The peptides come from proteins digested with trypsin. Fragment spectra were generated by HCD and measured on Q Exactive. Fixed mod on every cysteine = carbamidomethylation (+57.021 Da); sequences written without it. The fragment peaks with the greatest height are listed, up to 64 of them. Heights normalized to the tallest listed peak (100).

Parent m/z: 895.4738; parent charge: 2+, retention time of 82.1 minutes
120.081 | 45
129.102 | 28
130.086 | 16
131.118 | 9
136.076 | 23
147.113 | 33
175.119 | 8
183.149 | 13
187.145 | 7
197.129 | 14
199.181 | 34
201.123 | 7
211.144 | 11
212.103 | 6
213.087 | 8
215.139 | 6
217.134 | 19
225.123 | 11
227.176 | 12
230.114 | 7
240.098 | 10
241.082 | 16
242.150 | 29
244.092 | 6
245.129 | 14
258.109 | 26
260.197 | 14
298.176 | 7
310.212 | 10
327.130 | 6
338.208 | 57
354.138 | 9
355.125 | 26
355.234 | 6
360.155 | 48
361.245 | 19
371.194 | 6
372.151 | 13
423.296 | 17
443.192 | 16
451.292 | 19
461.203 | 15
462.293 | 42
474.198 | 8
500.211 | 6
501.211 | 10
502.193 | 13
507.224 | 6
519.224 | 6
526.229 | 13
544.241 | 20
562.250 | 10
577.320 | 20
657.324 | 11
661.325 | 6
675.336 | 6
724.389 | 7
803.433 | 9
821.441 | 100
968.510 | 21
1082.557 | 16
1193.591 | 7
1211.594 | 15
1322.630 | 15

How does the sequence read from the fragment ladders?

From precursor m/z 895.4738 and charge 2+, the neutral mass comes to 1788.933 Da.

The y series is read from the C-terminus and starts from water plus a proton (19.018):
y1 147.113: +128.095 = K
y2 260.197: +113.084 = L/I
y3 361.245: +101.048 = T
y4 462.293: +101.048 = T
y5 577.320: +115.027 = D
y6 724.389: +147.069 = F
y7 821.441: +97.052 = P
y8 968.510: +147.069 = F
y9 1082.557: +114.047 = N
y10 1211.594: +129.037 = E
Subtracting the last y ion from MH+: 578.35 = an unassigned stretch

b ladder from the N-terminus, baseline proton = 1.007:
b 225.123: +224.116 = an unassigned stretch
b 338.208: +113.085 = L/I
b 451.292: +113.084 = L/I

Joining the ladders at b 451.292 and y 1211.594: 128.06 = Q

What the steps support is <224.116>LLQENFPFDTTLK; they leave the rest open. L is written for L/I.

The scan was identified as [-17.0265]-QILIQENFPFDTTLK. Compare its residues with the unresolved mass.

224.116 = [-17.0265]-QI (calculated 224.116)
Its calculated mass is 1788.930 Da, and the precursor gives 1788.933.

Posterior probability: 99%
Peak annotations:
y7	821.441
b3	338.208
internal PFD	360.155
immonium F	120.081
y4	462.293
internal IL-CO	199.181
y1	147.113
internal IQ	242.150
y1-H2O	129.102
internal QE	258.109
y8	968.510
y5	577.320
b4	451.292
y3	361.245
internal FP-CO	217.134
a4	423.296
y1-NH3	130.086
y9	1082.557
internal PFDT	461.203
y11-NH3	1322.630
y10	1211.594
a2	197.129
y2	260.197
internal FP	245.129
internal QEN	372.151
internal IL	227.176
b2	225.123
internal QE-H2O	240.098
a3	310.212
internal PFDTT	562.250
y7-H2O	803.433
internal QEN-H2O	354.138
internal QE-CO	230.114
y6	724.389
y10-H2O	1193.591
internal TL-CO	187.145
internal FPFD	507.224
internal LIQ	355.234
internal PFDTTL	675.336
internal IQE	371.194
y11-H2O++	661.325
internal EN	244.092
internal QENF	519.224
internal TL	215.139